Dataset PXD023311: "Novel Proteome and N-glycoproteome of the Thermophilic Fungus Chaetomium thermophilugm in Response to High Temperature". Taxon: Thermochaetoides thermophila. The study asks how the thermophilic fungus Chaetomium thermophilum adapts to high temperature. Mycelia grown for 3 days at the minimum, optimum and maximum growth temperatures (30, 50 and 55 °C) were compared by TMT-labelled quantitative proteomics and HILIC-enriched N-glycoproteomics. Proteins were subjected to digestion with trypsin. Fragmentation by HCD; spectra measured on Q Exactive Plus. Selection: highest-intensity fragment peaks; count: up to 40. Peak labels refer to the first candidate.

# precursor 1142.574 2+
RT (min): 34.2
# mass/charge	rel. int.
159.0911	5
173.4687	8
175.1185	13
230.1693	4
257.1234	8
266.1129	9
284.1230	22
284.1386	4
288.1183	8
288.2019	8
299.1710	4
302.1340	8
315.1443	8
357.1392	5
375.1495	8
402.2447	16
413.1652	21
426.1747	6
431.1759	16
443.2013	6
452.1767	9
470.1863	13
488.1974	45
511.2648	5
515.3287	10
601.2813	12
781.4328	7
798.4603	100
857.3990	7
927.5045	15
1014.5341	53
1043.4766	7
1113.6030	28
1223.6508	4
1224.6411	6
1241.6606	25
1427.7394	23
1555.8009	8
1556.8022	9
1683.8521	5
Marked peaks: [(175.1185, "y1 +R"), (288.2019, "y2 +I"), (402.2447, "y3 +N"), (515.3287, "y4 +L"), (798.4603, "y6 +PW"), (927.5045, "y7 +E"), (1014.5341, "y8 +S"), (1113.6030, "y9 +V"), (1241.6606, "y10 +Q"), (1427.7394, "y11 +W"), (1555.8009, "y12 +Q"), (1683.8521, "y13 +Q"), (302.1340, "b3 +[Acetyl]-AST"), (431.1759, "b4 +E"), (488.1974, "b5 +G"), (601.2813, "b6 +I"), (857.3990, "b8 +QQ"), (1043.4766, "b9 +W"), (781.4328, "y6-NH3"), (1223.6508, "y10-H2O"), (1224.6411, "y10-NH3"), (284.1230, "b3-H2O"), (413.1652, "b4-H2O"), (470.1863, "b5-H2O"), (257.1234, "int(QQ)"), (284.1386, "int(PW)"), (288.1183, "int(TEG)"), (299.1710, "int(GIQ)"), (315.1443, "int(QW)"), (375.1495, "int(STEG)"), (443.2013, "int(QQW)"), (511.2648, "int(PWLN)"), (159.0911, "immonium W"), (1556.8022, "y12 iso1")]
Best match: [Acetyl]-ASTEGIQQWQVSEPWLNIR (prob. 0.99)
Mods: acetylation on the N-terminus
Theoretical neutral mass: 2283.1284 Da
Explained intensity: 93%
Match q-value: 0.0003
Residues whose order the peaks leave open: A1-T3, P14-W15